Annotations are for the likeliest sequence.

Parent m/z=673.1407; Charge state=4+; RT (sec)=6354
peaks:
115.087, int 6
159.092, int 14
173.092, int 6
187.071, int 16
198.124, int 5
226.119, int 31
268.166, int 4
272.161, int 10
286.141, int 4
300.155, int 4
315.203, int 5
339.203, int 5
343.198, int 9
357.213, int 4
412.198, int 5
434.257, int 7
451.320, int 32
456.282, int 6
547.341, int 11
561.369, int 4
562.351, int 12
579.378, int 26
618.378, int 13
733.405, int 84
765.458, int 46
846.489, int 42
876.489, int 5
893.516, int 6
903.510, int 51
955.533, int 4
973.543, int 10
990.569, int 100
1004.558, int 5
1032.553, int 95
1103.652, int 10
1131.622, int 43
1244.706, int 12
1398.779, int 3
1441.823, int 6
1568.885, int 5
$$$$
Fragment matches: 451.320 -> y1 +K[TMTpro], 579.378 -> y2 +Q, 765.458 -> y3 +W, 893.516 -> y4 +Q, 990.569 -> y5 +P, 1103.652 -> y6 +I, 434.257 -> b1 +[TMTpro]-E, 547.341 -> b2 +I, 618.378 -> b3 +A, 733.405 -> b4 +D, 846.489 -> b5 +L, 903.510 -> b6 +G, 1032.553 -> b7 +E, 1131.622 -> b8 +V, 1244.706 -> b9 +L, 561.369 -> y2-H2O, 562.351 -> y2-NH3, 876.489 -> y4-NH3, 973.543 -> y5-NH3, 1398.779 -> b11-H2O, 1568.885 -> b13-H2O, 1004.558 -> a7, 173.092 -> int(AT), 187.071 -> int(AD), 198.124 -> int(PQ-CO), 226.119 -> int(PQ), 272.161 -> int(TAV), 286.141 -> int(DLG), 300.155 -> int(IAD), 339.203 -> int(IPQ), 343.198 -> int(ATAV), 357.213 -> int(LATA), 412.198 -> int(PQW), 159.092 -> immonium W
Putative peptide: [TMTpro]-EIADLGEVLATAVIPQWQK[TMTpro]
Posterior probability: 0.99
Theoretical neutral mass: 2688.5347 Da; Mass error: -0.4 ppm; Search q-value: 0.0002; Observed mass: 2688.534 Da

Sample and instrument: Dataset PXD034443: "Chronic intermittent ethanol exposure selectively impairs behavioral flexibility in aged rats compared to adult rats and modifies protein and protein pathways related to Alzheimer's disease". Taxonomy: Rattus norvegicus. For digestion, trypsin was used. Acquisition was done on Q Exactive HF.